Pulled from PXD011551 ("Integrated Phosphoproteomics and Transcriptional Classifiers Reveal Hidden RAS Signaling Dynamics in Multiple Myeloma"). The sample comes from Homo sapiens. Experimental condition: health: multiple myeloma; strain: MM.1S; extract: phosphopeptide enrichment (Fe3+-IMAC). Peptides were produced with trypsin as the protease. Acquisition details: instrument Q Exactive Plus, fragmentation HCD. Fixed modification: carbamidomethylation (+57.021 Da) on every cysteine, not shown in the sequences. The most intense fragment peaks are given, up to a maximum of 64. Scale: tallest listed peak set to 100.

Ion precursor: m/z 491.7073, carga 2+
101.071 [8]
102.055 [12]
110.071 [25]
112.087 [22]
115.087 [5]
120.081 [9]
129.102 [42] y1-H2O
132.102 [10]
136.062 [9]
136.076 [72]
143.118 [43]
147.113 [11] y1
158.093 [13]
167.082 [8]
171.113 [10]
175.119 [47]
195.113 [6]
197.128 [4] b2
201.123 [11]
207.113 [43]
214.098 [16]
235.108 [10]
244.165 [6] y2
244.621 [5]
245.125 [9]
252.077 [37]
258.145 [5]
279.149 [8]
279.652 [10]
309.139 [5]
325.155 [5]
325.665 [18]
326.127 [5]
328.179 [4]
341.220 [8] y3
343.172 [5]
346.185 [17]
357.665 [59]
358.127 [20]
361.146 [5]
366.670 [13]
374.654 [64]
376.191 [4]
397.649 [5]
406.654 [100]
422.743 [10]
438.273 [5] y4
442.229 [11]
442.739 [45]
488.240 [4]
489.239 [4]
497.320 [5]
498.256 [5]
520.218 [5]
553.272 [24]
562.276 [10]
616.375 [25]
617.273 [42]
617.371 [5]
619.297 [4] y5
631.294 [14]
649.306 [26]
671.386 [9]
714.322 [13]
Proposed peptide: VPS(ph)T(ph)PPPK
Assignment confidence: 90%
Elemental formula: C38H65N9O17P2; Error: +2.7 ppm; Intensity explained: 7%; Cleavages seen: 6 of 7; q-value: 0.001; Source protein: Splicing factor, arginine/serine-rich 19 (SCAF1, Q9H7N4); Organism: Homo sapiens; Neutral mass: 981.400 Da; Stretches of unproven order: V1-P2